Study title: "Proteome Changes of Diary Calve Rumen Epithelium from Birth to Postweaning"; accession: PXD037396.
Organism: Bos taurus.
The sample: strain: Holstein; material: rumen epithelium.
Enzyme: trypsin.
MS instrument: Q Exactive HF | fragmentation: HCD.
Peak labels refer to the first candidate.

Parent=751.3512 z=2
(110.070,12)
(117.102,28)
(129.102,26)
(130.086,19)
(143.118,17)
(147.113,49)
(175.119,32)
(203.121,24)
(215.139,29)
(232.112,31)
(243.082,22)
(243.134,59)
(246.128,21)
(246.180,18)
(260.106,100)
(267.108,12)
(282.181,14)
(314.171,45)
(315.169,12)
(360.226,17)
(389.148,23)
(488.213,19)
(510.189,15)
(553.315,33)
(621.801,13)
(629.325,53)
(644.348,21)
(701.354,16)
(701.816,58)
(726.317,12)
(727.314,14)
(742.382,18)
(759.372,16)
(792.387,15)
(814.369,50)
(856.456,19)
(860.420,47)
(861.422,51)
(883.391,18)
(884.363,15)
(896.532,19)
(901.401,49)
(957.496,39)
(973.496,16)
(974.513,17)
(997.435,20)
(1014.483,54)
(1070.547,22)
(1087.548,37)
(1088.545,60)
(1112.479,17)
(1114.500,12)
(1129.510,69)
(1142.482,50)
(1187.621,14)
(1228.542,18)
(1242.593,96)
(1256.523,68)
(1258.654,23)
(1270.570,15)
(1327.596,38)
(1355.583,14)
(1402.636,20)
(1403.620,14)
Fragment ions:
147.113  y1 +K
246.180  y2 +V
360.226  y3 +N
814.369  y7
901.401  y8 +S
1014.483  y9 +L
1129.510  y10 +D
1242.593  y11 +L
621.801  y11++
1402.636  y12 +C[Carbamidomethyl]
701.816  y12++
260.106  b2 +VC[Carbamidomethyl]
488.213  b4 +LD
1142.482  b10
1256.523  b11 +N
1355.583  b12 +V
129.102  y1-H2O
130.086  y1-NH3
883.391  y8-H2O
884.363  y8-NH3
1112.479  y10-NH3
232.112  a2
1327.596  a12
389.148  internal-C[Carbamidomethyl]LD
Top hit: VC[Carbamidomethyl]LDLSPGYDNVK plus a sodium ion in place of a proton (+21.982 Da), site not determined
Estimated probability: 0.90
Protein match: Alpha-2-macroglobulin like 1 (A2ML1, F1MB32); Location: 41-53; Protein's organism: Bos taurus; Measured neutral mass: 1500.688 Da